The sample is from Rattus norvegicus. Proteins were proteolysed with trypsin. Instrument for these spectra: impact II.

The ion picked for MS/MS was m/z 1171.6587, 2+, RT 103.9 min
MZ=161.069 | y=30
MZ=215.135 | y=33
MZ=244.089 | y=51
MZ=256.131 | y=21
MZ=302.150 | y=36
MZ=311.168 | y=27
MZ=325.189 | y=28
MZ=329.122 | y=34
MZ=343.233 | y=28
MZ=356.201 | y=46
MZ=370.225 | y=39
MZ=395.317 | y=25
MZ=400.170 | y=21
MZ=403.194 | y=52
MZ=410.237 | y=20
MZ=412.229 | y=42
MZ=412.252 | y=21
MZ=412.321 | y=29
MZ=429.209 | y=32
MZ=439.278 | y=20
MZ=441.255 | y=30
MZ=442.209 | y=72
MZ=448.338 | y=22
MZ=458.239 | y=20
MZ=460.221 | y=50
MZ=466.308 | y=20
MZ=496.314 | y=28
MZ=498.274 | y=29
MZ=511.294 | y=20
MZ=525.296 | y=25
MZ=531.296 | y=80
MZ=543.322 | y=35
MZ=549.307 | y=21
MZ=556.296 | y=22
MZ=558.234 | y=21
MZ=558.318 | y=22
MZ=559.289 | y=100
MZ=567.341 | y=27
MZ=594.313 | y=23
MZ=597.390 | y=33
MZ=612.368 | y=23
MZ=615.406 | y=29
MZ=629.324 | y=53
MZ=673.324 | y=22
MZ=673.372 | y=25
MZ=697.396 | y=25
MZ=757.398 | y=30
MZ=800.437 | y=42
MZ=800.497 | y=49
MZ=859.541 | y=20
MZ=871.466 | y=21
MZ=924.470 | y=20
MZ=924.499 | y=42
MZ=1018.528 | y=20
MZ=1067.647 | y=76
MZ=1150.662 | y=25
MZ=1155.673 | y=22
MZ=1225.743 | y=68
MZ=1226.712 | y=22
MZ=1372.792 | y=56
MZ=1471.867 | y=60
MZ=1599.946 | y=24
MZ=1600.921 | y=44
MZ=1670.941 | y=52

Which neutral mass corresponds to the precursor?
A neutral mass of 2341.303 Da follows from (m/z − 1.00728) × 2.

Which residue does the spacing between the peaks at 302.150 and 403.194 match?
The separation is 101.044, consistent with threonine (T) at residue mass 101.048.

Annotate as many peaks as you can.
800.497,y8
1067.647,y11 +PAV
1225.743,y13 +AS
1372.792,y14 +F
1471.867,y15 +V
1599.946,y17 +GA
1670.941,y18 +A
302.150,b3 +GML
403.194,b4 +T
460.221,b5 +G
559.289,b6 +V
800.437,b9 +IAG
871.466,b10 +A
442.209,b5-H2O
531.296,a6
256.131,internal ASP
325.189,internal PAVG

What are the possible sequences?
GMLTGVIAGAVFASPAVGSILAAIR
Est. probability: 0.99
Also possible: none found

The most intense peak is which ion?
What appears at m/z 559.289 is b6, namely the first 6 residues (GMLTGV), charge 1+.

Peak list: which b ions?
b3, b4, b5, b6, b9 and b10.